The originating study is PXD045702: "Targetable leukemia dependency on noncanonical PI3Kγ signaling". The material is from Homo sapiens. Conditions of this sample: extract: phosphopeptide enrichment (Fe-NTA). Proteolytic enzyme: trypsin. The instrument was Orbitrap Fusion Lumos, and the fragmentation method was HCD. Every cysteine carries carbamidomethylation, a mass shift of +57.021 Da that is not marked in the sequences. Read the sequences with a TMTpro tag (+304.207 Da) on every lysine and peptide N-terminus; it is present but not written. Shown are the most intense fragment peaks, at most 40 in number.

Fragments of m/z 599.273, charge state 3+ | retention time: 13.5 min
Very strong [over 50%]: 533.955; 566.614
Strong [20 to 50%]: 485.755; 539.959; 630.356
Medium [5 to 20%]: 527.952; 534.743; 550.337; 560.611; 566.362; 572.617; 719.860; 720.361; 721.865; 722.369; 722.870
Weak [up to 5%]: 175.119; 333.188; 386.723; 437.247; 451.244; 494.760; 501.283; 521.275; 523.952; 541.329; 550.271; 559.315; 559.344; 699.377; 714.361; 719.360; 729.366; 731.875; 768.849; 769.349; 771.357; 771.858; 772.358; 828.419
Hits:
- QGS(ph)GRES(ph)PSLASR - confident, 98%
Mods: phosphorylation on S3 and phosphorylation on S7 | Chemical formula: C60[13C]7H117N21[15N]2O30P2 | Share of listed intensity explained: 30% | Order not fixed by the main ion series: Q1-S7, P8-L10, A11-S12
Annotated peaks: 175.12: y1, 333.19: y3, 386.72: b5-H3PO4++, 451.24: b6-H3PO4++, 521.28: y10-H3PO4++, 534.74: b7-H3PO4++, 559.32: b3-H3PO4, 566.61: precursor-H3PO4+++, 630.36: y6, 699.38: y7-H3PO4, 828.42: y8-H3PO4